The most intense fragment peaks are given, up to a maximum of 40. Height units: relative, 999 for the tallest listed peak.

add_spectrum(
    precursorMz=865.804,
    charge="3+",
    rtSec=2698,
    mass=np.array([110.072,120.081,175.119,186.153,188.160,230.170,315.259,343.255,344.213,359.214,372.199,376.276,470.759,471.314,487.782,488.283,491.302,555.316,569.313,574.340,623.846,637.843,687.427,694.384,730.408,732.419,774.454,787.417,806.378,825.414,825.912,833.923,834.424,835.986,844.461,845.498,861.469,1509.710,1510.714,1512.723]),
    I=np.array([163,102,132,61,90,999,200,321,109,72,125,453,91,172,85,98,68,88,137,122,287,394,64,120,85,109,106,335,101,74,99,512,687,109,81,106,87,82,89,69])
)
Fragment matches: y1+ = 376.276, y2+ = 491.302, b1+ = 359.214, b4++ = 487.782, b5++ = 569.313, b6++ = 637.843, b7++ = 694.384, b9++ = 787.417, y3-CH4SO+ = 574.340, y4-CH4SO+ = 687.427, y5-CH4SO+ = 774.454, y6-CH4SO+ = 845.498, immonium H = 110.072, tag ion = 230.170, b4++ iso1 = 488.283
Sequences that fit:
- (+229.16)-EK(+229.16)EEYHLADLASLM(+15.99)DK(+229.16) | confident, 99%
Modified residues: a TMT 6/10/11-plex tag on the N-terminus, a TMT 6/10/11-plex tag on K2, oxidation on M14 and a TMT 6/10/11-plex tag on K16
Formula: C106[13C]12H190N23[15N]3O36S
Matched intensity: 46%
Bonds covered: 8 of 15
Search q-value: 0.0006
Protein match: Small ribosomal subunit protein mS27 (Mrps27, Q8BK72)
Protein positions: 44-59
Protein's organism: Mus musculus
Precursor neutral mass: 2594.390 Da
Residues the ladder does not order: K2-E4, A8-D9, L10-M14

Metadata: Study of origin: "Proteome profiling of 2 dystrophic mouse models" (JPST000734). Biological source: Mus musculus. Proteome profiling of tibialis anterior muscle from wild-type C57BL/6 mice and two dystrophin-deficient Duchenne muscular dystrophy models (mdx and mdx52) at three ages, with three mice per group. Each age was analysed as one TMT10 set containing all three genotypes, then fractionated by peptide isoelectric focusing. Experimental condition: strain: C57BL/6 background; material: tibialis anterior muscle; health: mixed: healthy and Duchenne muscular dystrophy models; time: 16 weeks of age; multiplexed genotypes: wild type, mdx, mdx52 (3 mice each); fraction: IEF fraction 44. Proteolytic enzyme: trypsin. Peptides were fragmented with HCD and the spectra were recorded on Q Exactive.